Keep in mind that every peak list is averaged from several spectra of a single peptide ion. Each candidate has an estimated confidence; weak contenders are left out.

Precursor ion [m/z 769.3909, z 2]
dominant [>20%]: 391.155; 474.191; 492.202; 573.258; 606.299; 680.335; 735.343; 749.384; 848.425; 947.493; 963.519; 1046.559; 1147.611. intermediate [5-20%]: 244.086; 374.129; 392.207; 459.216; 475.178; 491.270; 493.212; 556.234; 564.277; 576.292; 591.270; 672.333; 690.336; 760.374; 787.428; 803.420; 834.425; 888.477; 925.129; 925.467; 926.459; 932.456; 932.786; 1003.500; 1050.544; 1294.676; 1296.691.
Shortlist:
* NEFTVVLEDVSTGK (99%)
PTMs: none | Monoisotopic mass: 1536.7672 Da | Residues the ladder does not order: N1-E2, S11-K14
Fragment annotation:
b2 244.086
b3-NH3 374.129
b3 391.155
y4 392.207
b4-H2O 474.191
b4-NH3 475.178
y5 491.270
b4 492.202
b4 M+1 493.212
b5-H2O 573.258
b5 591.270
y6 606.299
b6-H2O 672.333
b6 690.336
y7 735.343
precursor-H2O^2 760.374
b7 803.420
y8 848.425
b8 932.456
y9 947.493
y10 1046.559
y11 1147.611
y12 1294.676

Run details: Source species: Zea mays. Fragmentation was carried out by CID.